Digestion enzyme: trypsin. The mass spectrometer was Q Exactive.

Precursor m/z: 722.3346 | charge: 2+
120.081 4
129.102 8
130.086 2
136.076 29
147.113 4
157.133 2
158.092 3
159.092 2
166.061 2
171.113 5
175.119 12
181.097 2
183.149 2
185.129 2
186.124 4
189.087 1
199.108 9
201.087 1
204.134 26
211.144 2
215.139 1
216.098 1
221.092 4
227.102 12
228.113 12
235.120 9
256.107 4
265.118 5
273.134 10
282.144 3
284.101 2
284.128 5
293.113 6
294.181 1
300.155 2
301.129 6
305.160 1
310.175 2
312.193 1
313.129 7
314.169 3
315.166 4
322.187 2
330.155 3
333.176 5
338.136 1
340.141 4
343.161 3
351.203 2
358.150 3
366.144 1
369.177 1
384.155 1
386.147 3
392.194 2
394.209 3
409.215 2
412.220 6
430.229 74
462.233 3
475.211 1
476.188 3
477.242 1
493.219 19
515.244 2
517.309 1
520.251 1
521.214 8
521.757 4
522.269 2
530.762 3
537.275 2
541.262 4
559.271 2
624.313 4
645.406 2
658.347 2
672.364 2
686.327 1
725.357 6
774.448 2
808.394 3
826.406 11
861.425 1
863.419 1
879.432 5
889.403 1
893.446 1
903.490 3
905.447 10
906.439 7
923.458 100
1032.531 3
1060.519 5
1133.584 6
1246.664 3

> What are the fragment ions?
y1 175.119, y2 322.187, y3 409.215, y4 537.275, y5 624.313, y6 725.357, y7 826.406, y8 923.458, y8^2 462.233, y9 1060.519, y9^2 530.762, b2 221.092, b3 384.155, b4 521.214, y1-NH3 158.092, y2-NH3 305.160, y3-NH3 392.194, y4-NH3 520.251, y7-H2O 808.394, y8-H2O 905.447, y8-NH3 906.439, y9-H2O^2 521.757, b3-H2O 366.144, a4 493.219, int(PTT-H2O) 282.144, int(PTT) 300.155, int(GYH) 358.150, int(PTTSQ) 515.244, immonium F 120.081, immonium Y 136.076

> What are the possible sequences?
YGYHPTTSQSFR (high)

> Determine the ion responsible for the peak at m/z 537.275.
The m/z 537.275 peak is y4, meaning the last 4 residues (QSFR), charge 1+.